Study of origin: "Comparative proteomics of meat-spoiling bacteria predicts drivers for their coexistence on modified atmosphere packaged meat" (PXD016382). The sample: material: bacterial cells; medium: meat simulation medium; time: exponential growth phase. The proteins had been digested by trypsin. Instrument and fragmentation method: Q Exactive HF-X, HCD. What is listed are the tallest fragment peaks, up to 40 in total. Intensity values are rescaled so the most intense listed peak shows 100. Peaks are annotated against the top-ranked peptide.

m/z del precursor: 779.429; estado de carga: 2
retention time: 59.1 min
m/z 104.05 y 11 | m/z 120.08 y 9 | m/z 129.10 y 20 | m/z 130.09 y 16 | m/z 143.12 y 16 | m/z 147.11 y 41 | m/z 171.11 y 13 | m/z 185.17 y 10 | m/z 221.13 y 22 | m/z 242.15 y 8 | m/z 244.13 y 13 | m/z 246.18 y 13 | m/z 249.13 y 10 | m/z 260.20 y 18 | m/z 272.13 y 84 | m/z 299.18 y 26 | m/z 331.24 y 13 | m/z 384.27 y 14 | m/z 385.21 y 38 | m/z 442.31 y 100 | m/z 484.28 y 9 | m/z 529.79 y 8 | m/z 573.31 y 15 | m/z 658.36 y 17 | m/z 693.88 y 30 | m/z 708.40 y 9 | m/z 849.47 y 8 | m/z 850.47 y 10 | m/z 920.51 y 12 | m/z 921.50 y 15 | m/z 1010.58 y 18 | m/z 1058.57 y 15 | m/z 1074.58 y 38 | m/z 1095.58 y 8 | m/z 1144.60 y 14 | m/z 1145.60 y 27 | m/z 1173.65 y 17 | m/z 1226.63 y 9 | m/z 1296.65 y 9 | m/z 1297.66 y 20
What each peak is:
104.05	immonium M
129.10	y1-H2O
130.09	y1-NH3
147.11	y1
244.13	a3
246.18	y2
272.13	b3
385.21	b4
442.31	y4
484.28	b5
1010.58	y9-CH4SO
1074.58	y9
1173.65	y10
Suggested sequence: DGVLVGEM[Oxidation]WIPVVK, probability 0.90
Monoisotopic mass: 1556.8273 Da; Matched intensity: 52%; Bonds covered: 6 of 13; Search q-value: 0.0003; Protein match: GyrI-like domain-containing protein (RAK27_00725, A0AAW9JRG8); Species: Carnobacterium maltaromaticum